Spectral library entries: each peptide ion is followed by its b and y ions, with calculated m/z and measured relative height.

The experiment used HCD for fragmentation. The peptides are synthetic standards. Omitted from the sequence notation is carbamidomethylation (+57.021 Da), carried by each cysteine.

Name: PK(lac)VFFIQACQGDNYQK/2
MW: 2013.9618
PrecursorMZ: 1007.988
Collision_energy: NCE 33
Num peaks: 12
147.11 6 y1+
275.17 5 y2+
298.18 100 b2+
397.24 70 b3+
438.23 6 y3+
544.31 18 b4+
552.28 12 y4+
667.30 5 y5+
691.38 16 b5+
724.33 14 y6+
804.47 5 b6+
852.38 6 y7+

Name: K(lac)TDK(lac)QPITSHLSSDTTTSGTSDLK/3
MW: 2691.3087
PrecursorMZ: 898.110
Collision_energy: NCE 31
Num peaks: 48
147.11 19 y1+
209.10 1 b3++
260.20 38 y2+
302.17 83 b2+
375.22 26 y3+
417.20 37 b3+
421.72 2 b6++
455.23 2 y9++
462.26 14 y4+
563.30 3 y5+
572.30 4 b9++
617.31 40 b4+
620.33 3 y6+
640.83 17 b10++
697.37 14 b11++
706.84 1 y14++
707.36 17 y7+
745.37 40 b5+
775.37 1 y15++
784.40 1 b13++
808.40 7 y8+
818.89 19 y16++
842.43 14 b6+
869.41 2 y17++
892.44 7 b15++
909.45 18 y9+
925.95 7 y18++
955.51 4 b7+
974.48 100 y19++
993.49 1 b17++
1010.50 3 y10+
1038.51 9 y20++
1056.56 9 b8+
1125.53 8 y11+
1138.57 9 y21++
1143.59 4 b9+
1196.08 29 y22++
1212.56 6 y12+
1217.07 2 b22++
1246.60 8 y23++
1299.59 35 y13+
1393.73 2 b11+
1412.68 15 y14+
1480.76 2 b12+
1636.77 1 y16+
1737.81 6 y17+
1884.92 1 b16+
1947.95 4 y19+

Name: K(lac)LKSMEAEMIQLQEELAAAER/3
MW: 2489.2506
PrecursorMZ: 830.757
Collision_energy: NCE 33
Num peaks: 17
175.12 100 y1+
304.16 54 y2+
314.21 13 b2+
375.20 31 y3+
446.24 43 y4+
517.27 62 y5+
630.36 43 y6+
759.40 53 y7+
789.42 17 b6+
860.45 20 b7+
888.44 82 y8+
989.50 100 b8+
1016.50 74 y9+
1120.54 85 b9+
1129.58 74 y10+
1233.62 40 b10+
1257.64 29 y11+

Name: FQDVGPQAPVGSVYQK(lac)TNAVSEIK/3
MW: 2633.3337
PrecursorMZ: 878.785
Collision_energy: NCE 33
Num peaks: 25
147.11 33 y1+
260.20 38 y2+
276.13 36 b2+
389.24 9 y3+
391.16 66 b3+
476.27 60 y4+
490.23 15 b4+
531.30 4 y9++
547.25 11 b5+
575.34 20 y5+
646.38 21 y6+
760.42 32 y7+
772.36 12 b7+
843.40 49 b8+
861.47 100 y8+
896.48 7 y16++
1039.52 8 b10+
1061.58 64 y9+
1183.57 6 b12+
1189.64 24 y10+
1282.64 6 b13+
1352.71 41 y11+
1451.77 8 y12+
1595.83 8 y14+
1791.95 6 y16+

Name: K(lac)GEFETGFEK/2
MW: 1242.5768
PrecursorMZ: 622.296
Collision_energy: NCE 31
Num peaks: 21
147.11 42 y1+
258.14 100 b2+
276.16 26 y2+
355.67 1 y6++
382.68 1 b6++
387.19 92 b3+
423.22 15 y3+
480.25 37 y4+
484.72 1 b8++
534.26 10 b4+
549.24 1 b9++
581.29 55 y5+
663.30 3 b5+
710.34 39 y6+
764.35 2 b6+
821.37 6 b7+
857.40 67 y7+
968.44 14 b8+
986.45 49 y8+
1043.47 92 y9+
1097.48 1 b9+

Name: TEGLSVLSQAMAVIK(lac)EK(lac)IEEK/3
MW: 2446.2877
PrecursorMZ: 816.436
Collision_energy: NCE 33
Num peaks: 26
147.11 35 y1+
203.10 27 y3++
231.10 40 b2+
276.16 22 y2+
288.12 38 b3+
401.20 6 b4+
405.20 26 y3+
518.28 27 y4+
524.28 13 y7++
580.82 8 y8++
587.30 17 b6+
700.39 9 b7+
718.40 42 y5+
847.44 80 y6+
915.48 12 b9+
986.52 49 b10+
1047.56 100 y7+
1117.56 5 b11+
1160.64 88 y8+
1188.59 11 b12+
1259.71 40 y9+
1287.66 8 b13+
1330.75 28 y10+
1400.75 7 b14+
1461.79 14 y11+
1532.82 6 y12+

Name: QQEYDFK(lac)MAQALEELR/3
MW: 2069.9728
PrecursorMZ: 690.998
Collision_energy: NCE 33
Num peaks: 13
175.12 100 y1+
257.12 9 b2+
288.20 83 y2+
417.25 20 y3+
506.22 12 b7++
546.29 25 y4+
659.37 38 y5+
730.41 41 y6+
811.33 14 b6+
858.47 44 y7+
929.51 51 y8+
1011.44 16 b7+
1060.55 29 y9+

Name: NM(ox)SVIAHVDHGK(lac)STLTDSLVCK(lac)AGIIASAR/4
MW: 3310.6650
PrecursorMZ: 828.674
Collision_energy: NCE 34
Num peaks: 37
175.12 12 y1+
246.16 6 y2+
262.09 9 b2+
333.19 15 y3+
349.12 3 b3+
404.23 27 y4+
448.19 4 b4+
479.79 3 y9++
517.31 41 y5+
561.27 2 b5+
593.96 2 b16+++
630.39 13 y6+
632.30 4 b17+++
632.31 4 b6+
661.31 5 b18+++
687.41 100 y7+
689.33 6 b12++
732.85 3 b13++
758.45 79 y8+
769.37 3 b7+
783.37 7 b14++
785.38 3 b21+++
839.91 12 b15++
868.43 4 b8+
890.44 7 b16++
947.95 27 b17++
955.50 2 y26+++
958.57 30 y9+
983.46 30 b9+
991.47 36 b18++
1048.01 15 b19++
1097.54 16 b20++
1177.54 8 b11+
1341.65 1 b24++
1377.66 5 b12+
1464.69 2 b13+
1678.82 1 b15+

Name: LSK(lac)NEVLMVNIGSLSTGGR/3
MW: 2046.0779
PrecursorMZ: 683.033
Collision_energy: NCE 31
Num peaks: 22
175.12 22 y1+
201.12 5 b2+
258.14 4 b4++
289.16 1 y3+
428.74 8 b7++
477.24 23 y5+
515.28 7 b4+
543.80 9 b9++
590.33 9 y6+
657.36 2 b11++
677.36 28 y7+
729.39 3 b13++
734.38 100 y8+
743.39 5 b6+
829.45 3 b15++
847.46 6 y9+
856.48 12 b7+
961.51 30 y10+
987.52 8 b8+
1060.57 6 y11+
1086.59 4 b9+
1200.63 2 b10+

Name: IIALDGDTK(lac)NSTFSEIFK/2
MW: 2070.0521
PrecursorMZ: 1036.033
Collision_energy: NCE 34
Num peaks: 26
147.11 14 y1+
227.18 100 b2+
294.18 36 y2+
298.21 80 b3+
407.27 15 y3+
411.30 3 b4+
526.32 4 b5+
536.31 10 y4+
557.29 1 b10++
623.34 25 y5+
687.35 1 y11++
698.37 1 b7+
770.41 19 y6+
773.38 3 y13++
799.42 1 b8+
830.89 1 y14++
871.46 15 y7+
958.49 24 y8+
1072.53 37 y9+
1272.65 17 y10+
1373.69 20 y11+
1488.72 6 y12+
1545.74 22 y13+
1660.77 21 y14+
1773.85 5 y15+
1844.89 6 y16+